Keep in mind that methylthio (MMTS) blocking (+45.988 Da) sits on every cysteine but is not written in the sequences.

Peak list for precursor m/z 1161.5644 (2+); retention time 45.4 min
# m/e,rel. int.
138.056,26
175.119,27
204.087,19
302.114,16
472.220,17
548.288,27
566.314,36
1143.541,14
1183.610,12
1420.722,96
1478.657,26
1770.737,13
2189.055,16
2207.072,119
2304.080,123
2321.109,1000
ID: DWVAVESDSSDALKRDELMR, 0.90
Modified residues: none | Elemental formula: C97H156N28O36S | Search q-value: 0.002 | Order not shown by the fragments: V3-A4, V5-D8, S9-D16, E17-M19
Identified fragments: 175.12 = y1; 302.11 = b2; 472.22 = b4; 548.29 = y4; 1420.72 = y12; 2189.06 = y19-H2O; 2207.07 = y19

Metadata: Organism(s): Acipenser baerii. Experimental condition: material: seminal plasma; treatment: LH-RH injection. Protease used: trypsin. Mass spectrometer: Orbitrap Exploris 480.